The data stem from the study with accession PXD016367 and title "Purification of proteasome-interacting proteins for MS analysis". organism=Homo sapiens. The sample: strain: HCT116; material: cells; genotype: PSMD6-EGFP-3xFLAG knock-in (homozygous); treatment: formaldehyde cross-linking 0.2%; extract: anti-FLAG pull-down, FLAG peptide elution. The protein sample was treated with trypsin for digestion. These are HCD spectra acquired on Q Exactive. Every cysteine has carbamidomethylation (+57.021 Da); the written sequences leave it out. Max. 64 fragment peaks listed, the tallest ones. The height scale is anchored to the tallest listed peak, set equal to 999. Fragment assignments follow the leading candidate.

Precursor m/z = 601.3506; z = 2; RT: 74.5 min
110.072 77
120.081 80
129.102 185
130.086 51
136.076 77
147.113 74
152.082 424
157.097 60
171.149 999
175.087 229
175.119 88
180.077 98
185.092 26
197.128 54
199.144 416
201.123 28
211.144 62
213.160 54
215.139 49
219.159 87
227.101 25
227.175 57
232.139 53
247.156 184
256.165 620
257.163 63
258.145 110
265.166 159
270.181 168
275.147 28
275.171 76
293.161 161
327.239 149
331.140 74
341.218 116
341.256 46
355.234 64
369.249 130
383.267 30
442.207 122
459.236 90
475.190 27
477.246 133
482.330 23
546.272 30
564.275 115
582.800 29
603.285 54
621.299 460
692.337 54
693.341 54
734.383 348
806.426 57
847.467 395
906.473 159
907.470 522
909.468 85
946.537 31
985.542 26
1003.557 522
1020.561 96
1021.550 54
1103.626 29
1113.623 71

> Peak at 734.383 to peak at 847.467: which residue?
The match is leucine or isoleucine (L/I): gap 113.084, residue mass 113.084.

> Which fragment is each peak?
147.113 [y1+ +K], 275.171 [y2+ +Q], 477.246 [y3+ +W[Oxidation]], 564.275 [y4+ +S], 621.299 [y5+ +G], 734.383 [y6+ +L], 847.467 [y7+ +L], 946.537 [y8+ +V], 1003.557 [y9+ +G], 199.144 [b2+ +VV], 256.165 [b3+ +G], 355.234 [b4+ +V], 129.102 [y1-H2O+], 130.086 [y1-NH3+], 257.163 [y2-H2O+], 258.145 [y2-NH3+], 459.236 [y3-H2O+], 546.272 [y4-H2O+], 603.285 [y5-H2O+], 985.542 [y9-H2O+], 171.149 [a2+], 327.239 [a4+], 157.097 [internal VG], 213.160 [internal VL], 227.175 [internal LL], 270.181 [internal GVL], 331.140 [internal W[Oxidation]Q], 369.249 [internal VGVL], 383.267 [internal GVLL], 475.190 [internal GSW[Oxidation]Q]

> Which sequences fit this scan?
VVGVLLGSW[Oxidation]QK (prob. 0.90)